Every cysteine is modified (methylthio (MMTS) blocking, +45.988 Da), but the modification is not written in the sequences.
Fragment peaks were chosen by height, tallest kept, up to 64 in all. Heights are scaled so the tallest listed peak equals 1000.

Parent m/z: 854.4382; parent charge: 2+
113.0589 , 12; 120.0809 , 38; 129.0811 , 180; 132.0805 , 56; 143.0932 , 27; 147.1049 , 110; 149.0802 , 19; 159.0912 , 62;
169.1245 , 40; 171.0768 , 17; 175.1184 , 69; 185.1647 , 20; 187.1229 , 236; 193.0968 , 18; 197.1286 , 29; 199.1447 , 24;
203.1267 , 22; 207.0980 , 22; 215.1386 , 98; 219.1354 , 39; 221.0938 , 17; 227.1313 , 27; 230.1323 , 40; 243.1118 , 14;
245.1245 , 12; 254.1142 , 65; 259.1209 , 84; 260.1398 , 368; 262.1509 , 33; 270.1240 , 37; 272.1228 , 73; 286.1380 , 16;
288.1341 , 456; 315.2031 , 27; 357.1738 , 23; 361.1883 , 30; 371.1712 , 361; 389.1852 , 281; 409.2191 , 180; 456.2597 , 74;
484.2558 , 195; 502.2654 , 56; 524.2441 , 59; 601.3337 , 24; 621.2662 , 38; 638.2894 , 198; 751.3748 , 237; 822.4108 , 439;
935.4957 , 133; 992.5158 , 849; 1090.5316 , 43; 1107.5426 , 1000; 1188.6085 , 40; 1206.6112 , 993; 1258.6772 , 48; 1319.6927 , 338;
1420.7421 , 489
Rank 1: TWTIVDGLAINDFSR
Assignment confidence: 99%
PTMs: none | Chemical formula: C77H118N20O24 | Error: -0.5 ppm | Backbone bonds with an ion: 13 of 14 | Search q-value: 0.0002 | Residues whose order the peaks leave open: T1-W2
Matched peaks: 175.1184 [y1], 262.1509 [y2], 409.2191 [y3], 524.2441 [y4], 638.2894 [y5], 751.3748 [y6], 822.4108 [y7], 935.4957 [y8], 992.5158 [y9], 1107.5426 [y10], 1206.6112 [y11], 1319.6927 [y12], 1420.7421 [y13], 288.1341 [b2], 389.1852 [b3], 502.2654 [b4], 601.3337 [b5], 245.1245 [y2-17], 621.2662 [y5-17], 1188.6085 [y11-18], 270.1240 [b2-18], 371.1712 [b3-18], 484.2558 [b4-18], 260.1398 [a2], 361.1883 [a3], 197.1286 [int. TI-18], 215.1386 [int. TI], 272.1228 [int. VDG], 286.1380 [int. DGL], 357.1738 [int. DGLA], 120.0809 [F immonium], 159.0912 [W immonium]

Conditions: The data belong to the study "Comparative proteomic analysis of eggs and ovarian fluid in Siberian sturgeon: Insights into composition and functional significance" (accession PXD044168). Biological source: Acipenser baerii. Digestion was done with trypsin. The instrument in this experiment was Orbitrap Exploris 480.